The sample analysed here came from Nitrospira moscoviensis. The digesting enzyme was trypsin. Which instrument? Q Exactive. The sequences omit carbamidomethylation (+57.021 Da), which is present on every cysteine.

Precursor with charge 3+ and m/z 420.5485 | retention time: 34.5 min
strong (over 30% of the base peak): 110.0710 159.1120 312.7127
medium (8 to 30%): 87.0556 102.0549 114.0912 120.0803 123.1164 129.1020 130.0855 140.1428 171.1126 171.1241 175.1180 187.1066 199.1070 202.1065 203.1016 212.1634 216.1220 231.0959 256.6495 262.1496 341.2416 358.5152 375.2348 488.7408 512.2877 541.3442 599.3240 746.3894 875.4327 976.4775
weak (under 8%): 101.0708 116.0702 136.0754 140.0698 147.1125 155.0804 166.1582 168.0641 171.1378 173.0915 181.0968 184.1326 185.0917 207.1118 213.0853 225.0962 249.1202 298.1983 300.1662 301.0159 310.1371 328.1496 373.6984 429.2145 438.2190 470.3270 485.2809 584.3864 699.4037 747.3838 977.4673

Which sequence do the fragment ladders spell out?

Precursor record: m/z 420.5485 | charge 3+ | neutral mass 1258.624 Da.

y-ion series, C-terminus onward, starting at 19.018 (water plus a proton):
y1 175.1180: +156.1002 = R
y2 262.1496: +87.0316 = S
y3 375.2348: +113.0852 = L/I
y4 512.2877: +137.0529 = H
y5 599.3240: +87.0363 = S
y6 746.3894: +147.0654 = F
y7 875.4327: +129.0433 = E
y8 976.4775: +101.0448 = T
Going from the last y ion to the whole peptide (MH+): 283.15 = residues not identified by this step

From these steps alone: <gap 283.15>TEFSHLSR. L stands for leucine or isoleucine, which have the same mass.

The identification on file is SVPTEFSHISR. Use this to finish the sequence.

The gap of 283.15 is SVP, calculated 283.153.
Total: 1258.631 Da calculated, 1258.624 Da from the precursor.

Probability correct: 0.99
Labelled peaks:
102.0549	E immonium
110.0710	H immonium
120.0803	F immonium
159.1120	a2
171.1126	internal PT-CO
175.1180	y1
181.0968	internal PT-H2O
187.1066	b2
199.1070	internal PT
203.1016	internal TE-CO
213.0853	internal TE-H2O
225.0962	internal SH
231.0959	internal TE
256.6495	y4(2+)
262.1496	y2
300.1662	y5(2+)
310.1371	internal PTE-H2O
328.1496	internal PTE
358.5152	y9(3+)
373.6984	y6(2+)
375.2348	y3
429.2145	y7-H2O(2+)
438.2190	y7(2+)
488.7408	y8(2+)
512.2877	y4
599.3240	y5
746.3894	y6
875.4327	y7
976.4775	y8